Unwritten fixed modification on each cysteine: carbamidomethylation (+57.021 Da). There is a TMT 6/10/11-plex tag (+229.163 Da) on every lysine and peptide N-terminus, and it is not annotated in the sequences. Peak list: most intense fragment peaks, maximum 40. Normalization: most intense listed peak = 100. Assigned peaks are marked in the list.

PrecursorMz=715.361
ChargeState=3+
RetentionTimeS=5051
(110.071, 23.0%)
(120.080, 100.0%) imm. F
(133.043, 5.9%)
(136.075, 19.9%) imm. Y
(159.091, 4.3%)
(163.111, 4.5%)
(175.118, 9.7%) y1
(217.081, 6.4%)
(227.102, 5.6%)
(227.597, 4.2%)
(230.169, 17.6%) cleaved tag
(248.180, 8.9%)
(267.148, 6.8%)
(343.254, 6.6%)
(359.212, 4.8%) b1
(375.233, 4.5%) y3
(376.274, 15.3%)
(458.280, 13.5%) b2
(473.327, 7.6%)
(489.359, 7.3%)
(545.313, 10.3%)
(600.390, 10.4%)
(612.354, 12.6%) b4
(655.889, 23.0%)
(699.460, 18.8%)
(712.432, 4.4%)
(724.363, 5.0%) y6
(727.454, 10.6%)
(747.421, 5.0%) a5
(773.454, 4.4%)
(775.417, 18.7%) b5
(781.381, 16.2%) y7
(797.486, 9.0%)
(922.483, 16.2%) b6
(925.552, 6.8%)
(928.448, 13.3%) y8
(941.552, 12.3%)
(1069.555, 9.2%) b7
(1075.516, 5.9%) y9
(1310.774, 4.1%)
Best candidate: EVPGYFFFFGGYELSR
Conf.: high, 99%
Molecular formula: C103[13C]4H143N20[15N]O26 | Matched intensity: 55% | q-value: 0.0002 | Protein: Mitochondrial ornithine transporter 1 (Slc25a15, Q9WVD5) | Protein positions: 180-195 | Measured neutral mass: 2143.061 Da

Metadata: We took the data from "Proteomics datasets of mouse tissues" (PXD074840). The sample material stems from Mus musculus. Sample details: strain: C57BL/6N; sex: male and female mixed in TMT set. The digesting enzyme was trypsin. Measured on Orbitrap Exploris 240 (HCD).